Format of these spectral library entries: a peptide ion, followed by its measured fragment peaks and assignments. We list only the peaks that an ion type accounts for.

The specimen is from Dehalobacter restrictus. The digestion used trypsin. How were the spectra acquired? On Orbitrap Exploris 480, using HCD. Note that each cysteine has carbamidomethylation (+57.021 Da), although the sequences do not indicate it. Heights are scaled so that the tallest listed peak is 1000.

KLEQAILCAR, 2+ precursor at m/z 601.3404
175.119[138] [y1]
214.192[39] [a2]
224.176[67] [b2-18]
225.160[60] [b2-17]
242.187[101] [b2]
246.156[68] [y2]
258.109[41] [internal-EQ]
353.218[87] [b3-18]
371.229[90] [b3]
389.161[49] [y3-17]
406.187[119] [y3]
482.261[43] [b4-17]
519.271[262] [y4]
592.828[109] [prec-17(2+)]
632.355[293] [y5]
703.392[480] [y6]
814.425[84] [y7-17]
831.450[488] [y7]
942.480[65] [y8-18]
943.472[61] [y8-17]
960.493[1000] [y8]
1073.577[605] [y9]
Match confidence: 0.99

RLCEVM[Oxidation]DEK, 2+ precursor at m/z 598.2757
129.102[362] [y1-18]
130.086[223] [y1-17]
147.113[334] [y1]
258.145[416] [y2-18]
276.156[356] [y2]
391.183[65] [y3]
403.189[33] [b6(2+)]
474.218[57] [y4-64]
531.270[53] [a4]
559.265[209] [b4]
566.277[1000] [prec-64(2+)]
589.269[41] [prec-18(2+)]
589.765[60] [prec-17(2+)]
630.339[207] [a5]
658.334[263] [b5]
741.372[86] [b6-64]
805.369[86] [b6]
856.398[676] [b7-64]
920.396[267] [b7]
985.441[181] [b8-64]
1049.439[92] [b8]
Match confidence: 0.99

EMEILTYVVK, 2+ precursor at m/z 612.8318
129.102[272] [y1-18]
130.086[169] [y1-17]
136.076[193] [immonium Y]
147.113[303] [y1]
197.129[213] [internal-LT-18]
215.139[232] [internal-LT]
233.096[782] [a2]
243.080[410] [b2-18]
246.182[423] [y2]
261.091[284] [b2]
265.119[231] [internal-TY]
345.249[246] [y3]
360.192[245] [internal-LTY-18]
364.186[260] [internal-TYV]
372.122[442] [b3-18]
378.202[176] [internal-LTY]
390.133[157] [b3]
477.270[252] [internal-LTYV]
485.206[125] [b4-18]
508.313[314] [y4]
609.360[711] [y5]
722.444[1000] [y6]
835.528[378] [y7]
964.570[379] [y8]
Match confidence: 0.99

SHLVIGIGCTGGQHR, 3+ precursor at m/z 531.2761
110.071[336] [immonium H]
133.043[342] [immonium C(cam)]
143.118[164] [internal-IG-28]
171.113[96] [internal-IG]
175.119[468] [y1]
185.165[274] [internal-LV-28]
197.104[128] [a2]
213.160[183] [internal-LV]
225.099[1000] [b2]
277.644[122] [y5(2+)]
312.178[130] [y2]
328.168[152] [y6(2+)]
338.183[826] [b3]
436.694[142] [y8(2+)]
437.251[420] [b4]
497.257[232] [y4]
521.745[112] [y10(2+)]
550.335[176] [b5]
554.279[928] [y5]
578.289[117] [y11(2+)]
607.356[776] [b6]
655.327[883] [y6]
720.441[161] [b7]
777.462[116] [b8]
815.358[291] [y7]
872.379[798] [y8]
1042.486[266] [y10]
Match confidence: 0.99

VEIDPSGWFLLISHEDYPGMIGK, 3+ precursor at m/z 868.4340
120.081[187] [immonium F]
129.102[127] [y1-18]
136.076[159] [immonium Y]
147.113[84] [y1]
159.092[96] [immonium W]
185.092[82] [internal-PS]
201.124[753] [a2]
204.135[188] [y2]
229.119[1000] [b2]
242.114[64] [internal-PSG]
317.219[118] [y3]
428.193[83] [internal-PSGW]
457.229[68] [b4]
575.262[87] [internal-PSGWF]
602.334[365] [y6]
617.284[79] [y11(2+)]
688.348[111] [internal-PSGWFL]
765.397[118] [y7]
1009.467[66] [y9]
1074.036[209] [y19(2+)]
1146.521[120] [y10]
1233.561[183] [y11]
1346.631[150] [y12]
1459.728[113] [y13]
Match confidence: 0.99